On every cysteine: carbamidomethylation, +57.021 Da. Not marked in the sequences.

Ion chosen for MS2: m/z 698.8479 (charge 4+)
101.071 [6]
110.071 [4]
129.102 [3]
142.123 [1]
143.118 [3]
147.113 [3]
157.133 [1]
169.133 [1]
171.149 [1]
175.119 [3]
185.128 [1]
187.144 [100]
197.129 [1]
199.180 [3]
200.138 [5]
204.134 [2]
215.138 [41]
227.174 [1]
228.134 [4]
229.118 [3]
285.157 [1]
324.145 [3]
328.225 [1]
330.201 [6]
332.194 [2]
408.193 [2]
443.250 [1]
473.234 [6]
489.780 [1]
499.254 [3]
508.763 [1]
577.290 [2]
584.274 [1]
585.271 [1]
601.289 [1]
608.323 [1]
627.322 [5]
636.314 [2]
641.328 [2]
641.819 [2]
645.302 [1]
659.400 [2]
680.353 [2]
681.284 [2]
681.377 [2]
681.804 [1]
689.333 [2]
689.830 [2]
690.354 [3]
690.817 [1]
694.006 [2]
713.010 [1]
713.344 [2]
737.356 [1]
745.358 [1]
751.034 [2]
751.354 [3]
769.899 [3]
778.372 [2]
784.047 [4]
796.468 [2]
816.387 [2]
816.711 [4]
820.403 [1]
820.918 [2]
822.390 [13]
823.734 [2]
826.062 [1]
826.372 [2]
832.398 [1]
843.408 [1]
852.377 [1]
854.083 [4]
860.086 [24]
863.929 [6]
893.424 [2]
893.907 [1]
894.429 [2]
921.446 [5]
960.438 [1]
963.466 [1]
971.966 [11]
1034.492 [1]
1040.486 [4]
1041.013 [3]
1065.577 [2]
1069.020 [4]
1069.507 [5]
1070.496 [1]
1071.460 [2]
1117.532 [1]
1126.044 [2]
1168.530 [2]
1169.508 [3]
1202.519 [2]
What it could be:
1. TLIDVNGHTDSTGSLQHNQDLSQRR (99%)
Modifications: none; Calculated mass: 2791.3597 Da; Bonds covered: 15 of 24; Measured neutral mass: 2791.362 Da
Matched peaks: {"101.071": "immonium Q", "110.071": "immonium H", "175.119": "y1", "187.144": "a2", "197.129": "b2-H2O", "199.180": "LI-CO internal", "215.138": "b2", "227.174": "LI internal", "229.118": "ID internal", "328.225": "b3", "330.201": "y5++", "443.250": "b4", "508.763": "y8++", "577.290": "y9++", "641.328": "y10++", "659.400": "y5", "690.817": "b14-H2O++", "694.006": "y18+++", "713.010": "y19+++", "713.344": "y19+++ isotope", "751.034": "y20+++", "769.899": "y13++", "784.047": "y21+++", "820.403": "b16++", "822.390": "y22+++", "860.086": "y23+++", "863.929": "y15++", "921.446": "y16++", "963.466": "y17-NH3++", "971.966": "y17++", "1040.486": "y18++", "1069.020": "y19++", "1117.532": "y20-NH3++", "1126.044": "y20++"}

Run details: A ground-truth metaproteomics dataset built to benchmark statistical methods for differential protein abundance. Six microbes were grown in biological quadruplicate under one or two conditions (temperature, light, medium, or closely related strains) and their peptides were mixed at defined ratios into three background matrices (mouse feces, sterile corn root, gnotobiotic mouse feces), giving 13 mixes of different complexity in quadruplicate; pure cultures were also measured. Proteins were cut into peptides with trypsin. How were the spectra acquired? On Orbitrap Exploris 480, using HCD.